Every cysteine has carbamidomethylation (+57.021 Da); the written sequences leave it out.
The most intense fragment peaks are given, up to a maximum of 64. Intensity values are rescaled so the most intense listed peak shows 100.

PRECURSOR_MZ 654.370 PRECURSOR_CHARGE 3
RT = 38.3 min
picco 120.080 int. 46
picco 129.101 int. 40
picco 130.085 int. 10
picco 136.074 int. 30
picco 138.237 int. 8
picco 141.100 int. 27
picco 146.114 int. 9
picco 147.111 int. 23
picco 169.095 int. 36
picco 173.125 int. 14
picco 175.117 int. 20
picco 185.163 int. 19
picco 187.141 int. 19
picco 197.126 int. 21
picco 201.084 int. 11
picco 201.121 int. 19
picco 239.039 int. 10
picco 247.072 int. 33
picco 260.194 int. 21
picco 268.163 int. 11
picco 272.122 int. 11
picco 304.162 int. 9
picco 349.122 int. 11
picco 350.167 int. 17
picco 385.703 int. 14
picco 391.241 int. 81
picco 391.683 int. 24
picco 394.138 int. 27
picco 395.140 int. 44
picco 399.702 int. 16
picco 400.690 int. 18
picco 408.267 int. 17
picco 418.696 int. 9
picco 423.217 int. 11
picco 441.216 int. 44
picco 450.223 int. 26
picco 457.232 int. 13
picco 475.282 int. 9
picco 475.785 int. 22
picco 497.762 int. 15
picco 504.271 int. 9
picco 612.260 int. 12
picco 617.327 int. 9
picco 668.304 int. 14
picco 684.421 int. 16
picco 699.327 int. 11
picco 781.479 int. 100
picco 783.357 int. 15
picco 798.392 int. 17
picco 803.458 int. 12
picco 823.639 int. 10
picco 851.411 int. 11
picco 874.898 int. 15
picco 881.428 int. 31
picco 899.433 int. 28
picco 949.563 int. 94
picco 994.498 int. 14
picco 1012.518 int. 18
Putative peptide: VPGHHNGVTIPAPPLDVLK 99%
Monoisotopic mass: 1960.0894 Da
Matched intensity: 57%
Cleavages seen: 9 of 18
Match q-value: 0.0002
Source protein: Bromodomain-containing protein 1 (BRD1, O95696)
Location: 955-973
Peak assignments: 129.101 [y1-H2O], 130.085 [y1-NH3], 141.100 [int PA-CO], 147.111 [y1], 169.095 [int PA], 173.125 [int VT-CO], 197.126 [b2], 201.121 [int VT], 260.194 [y2], 350.167 [b7 2+], 391.241 [y7 2+], 399.702 [b8 2+], 423.217 [int PPLD], 441.216 [b9-H2O 2+], 450.223 [b9 2+], 475.282 [y9 2+], 497.762 [b10-H2O 2+], 684.421 [y6], 699.327 [b7], 781.479 [y7], 798.392 [b8], 881.428 [b9-H2O], 899.433 [b9], 949.563 [y9], 1012.518 [b10]

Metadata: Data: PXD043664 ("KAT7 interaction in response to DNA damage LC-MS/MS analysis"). Origin (species): Homo sapiens. Sample details: strain: HCT116; material: cells, KAT7 immunoprecipitate; extract: anti-KAT7 immunoprecipitation. enzyme=trypsin. Instrument: Orbitrap Exploris 480; fragmentation: HCD.